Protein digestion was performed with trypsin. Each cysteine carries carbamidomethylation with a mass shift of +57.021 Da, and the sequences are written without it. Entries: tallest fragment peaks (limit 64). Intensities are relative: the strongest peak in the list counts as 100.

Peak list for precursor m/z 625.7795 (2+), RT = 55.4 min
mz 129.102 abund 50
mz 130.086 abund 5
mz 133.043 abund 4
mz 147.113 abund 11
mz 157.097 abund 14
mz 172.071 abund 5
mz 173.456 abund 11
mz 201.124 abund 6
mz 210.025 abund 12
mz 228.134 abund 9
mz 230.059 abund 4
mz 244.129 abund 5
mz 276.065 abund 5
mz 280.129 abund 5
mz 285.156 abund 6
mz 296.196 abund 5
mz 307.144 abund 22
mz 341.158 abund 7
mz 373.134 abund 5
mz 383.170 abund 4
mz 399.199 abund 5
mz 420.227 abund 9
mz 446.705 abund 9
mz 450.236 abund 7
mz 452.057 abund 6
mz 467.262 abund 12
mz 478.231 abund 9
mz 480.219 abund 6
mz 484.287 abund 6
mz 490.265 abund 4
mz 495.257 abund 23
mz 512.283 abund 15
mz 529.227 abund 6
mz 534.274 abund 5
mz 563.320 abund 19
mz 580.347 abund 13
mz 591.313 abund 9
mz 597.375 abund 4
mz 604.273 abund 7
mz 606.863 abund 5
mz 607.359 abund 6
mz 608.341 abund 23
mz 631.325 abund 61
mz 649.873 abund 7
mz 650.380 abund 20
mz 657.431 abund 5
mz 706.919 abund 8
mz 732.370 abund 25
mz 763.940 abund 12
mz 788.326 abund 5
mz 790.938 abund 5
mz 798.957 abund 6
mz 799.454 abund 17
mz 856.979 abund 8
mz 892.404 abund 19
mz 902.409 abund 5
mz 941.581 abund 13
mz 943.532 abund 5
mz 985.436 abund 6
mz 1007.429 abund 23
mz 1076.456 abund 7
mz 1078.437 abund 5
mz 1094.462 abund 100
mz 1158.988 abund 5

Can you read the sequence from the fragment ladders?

A precursor at m/z 625.7795 with charge 2+ means a neutral mass of 1249.544 Da.

Reading from the C-terminal end, the y series starts at water plus a proton (19.018):
y1 147.113: +128.095 = K
y2 307.144: +160.031 = C(+57.02)
y3 420.227: +113.083 = L/I
y4 534.274: +114.047 = N
y5 631.325: +97.051 = P
y6 732.370: +101.045 = T
y7 892.404: +160.034 = C(+57.02)
y8 1007.429: +115.025 = D
y9 1094.462: +87.033 = S
From the last y ion to the whole peptide (MH+): 156.09 = possibly R, or G + V (order not shown)

Starting from a proton (1.007), the b series reads from the N-terminus:
b(n) 157.097: +156.090 = possibly R, or G + V (order not shown)
b(n) 244.129: +87.032 = S

The steps fix (156.090 Da)SDCTPNLCK, where a mass stands for residues that they leave open. Mass does not tell L from I, so L stands for either.

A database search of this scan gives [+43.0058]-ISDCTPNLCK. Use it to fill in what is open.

156.090 Da is [+43.0058]-I, whose residues add up to 156.090.
Peptide mass: 1249.543 Da (calculated).

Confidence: probable, 85%
Peak identities: a1 at 129.102, y1-NH3 at 130.086, imm(C(cam)) at 133.043, y1 at 147.113, b1 at 157.097, int. NL at 228.134, b2 at 244.129, int. DC at 276.065, y2 at 307.144, y3 at 420.227, y7 2+ at 446.705, y4 at 534.274, y5 at 631.325, y6 at 732.370, y7 at 892.404, y8 at 1007.429, y9-H2O at 1076.456, y9 at 1094.462